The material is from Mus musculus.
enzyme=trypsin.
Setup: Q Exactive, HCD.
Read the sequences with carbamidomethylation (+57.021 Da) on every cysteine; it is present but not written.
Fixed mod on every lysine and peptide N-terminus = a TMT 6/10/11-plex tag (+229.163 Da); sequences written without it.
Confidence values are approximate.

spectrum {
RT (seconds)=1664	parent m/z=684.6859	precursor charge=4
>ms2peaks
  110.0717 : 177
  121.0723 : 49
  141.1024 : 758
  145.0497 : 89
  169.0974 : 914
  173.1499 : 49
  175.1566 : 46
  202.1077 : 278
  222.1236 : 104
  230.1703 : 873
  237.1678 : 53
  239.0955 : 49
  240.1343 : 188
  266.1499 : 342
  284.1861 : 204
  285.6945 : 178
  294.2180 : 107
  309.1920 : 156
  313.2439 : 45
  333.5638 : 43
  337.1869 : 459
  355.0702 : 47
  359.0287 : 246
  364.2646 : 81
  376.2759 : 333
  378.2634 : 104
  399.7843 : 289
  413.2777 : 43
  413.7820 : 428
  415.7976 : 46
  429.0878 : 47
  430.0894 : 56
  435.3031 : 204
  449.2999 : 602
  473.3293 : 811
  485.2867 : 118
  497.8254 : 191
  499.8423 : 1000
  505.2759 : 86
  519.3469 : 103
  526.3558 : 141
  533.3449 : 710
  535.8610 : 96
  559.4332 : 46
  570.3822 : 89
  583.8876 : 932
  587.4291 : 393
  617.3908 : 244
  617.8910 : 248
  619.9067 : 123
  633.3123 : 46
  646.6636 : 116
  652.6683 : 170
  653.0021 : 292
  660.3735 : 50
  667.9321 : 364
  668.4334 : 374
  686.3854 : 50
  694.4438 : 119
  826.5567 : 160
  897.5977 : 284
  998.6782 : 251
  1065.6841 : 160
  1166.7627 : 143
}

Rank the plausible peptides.
KPAAAPAPAPAPAPAPAKPK (99%)

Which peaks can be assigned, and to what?
- int PA-CO, 141.10
- int PA, 169.10
- tag ion, 230.17
- y2++, 237.17
- int PAA, 240.13
- int PAP, 266.15
- b1++, 294.22
- y5+++, 333.56
- int APAP, 337.19
- y1, 376.28
- b3++, 378.26
- y8+++, 413.28
- b4++, 413.78
- y3++, 415.80
- b5++, 449.30
- y2, 473.33
- b6++, 497.83
- y5++, 499.84
- int PAPAPA, 505.28
- int PAK, 526.36
- b7++, 533.34
- a1, 559.43
- y7++, 583.89
- b1, 587.43
- b9++, 617.39
- b9++ isotope, 617.89
- y9++, 667.93
- y9++ isotope, 668.43
- int PAPAK, 694.44
- b4, 826.56
- b5, 897.60
- y5, 998.68
- b7, 1065.68
- y7, 1166.76

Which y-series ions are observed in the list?
y1, y2, y3, y5, y7, y8 and y9.

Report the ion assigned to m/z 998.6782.
m/z 998.6782: y5, the last 5 residues (PAKPK), charge 1+.

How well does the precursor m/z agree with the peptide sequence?
Computed m/z 684.6831, giving +4.1 ppm error.

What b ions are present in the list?
b1, b3, b4, b5, b6, b7 and b9.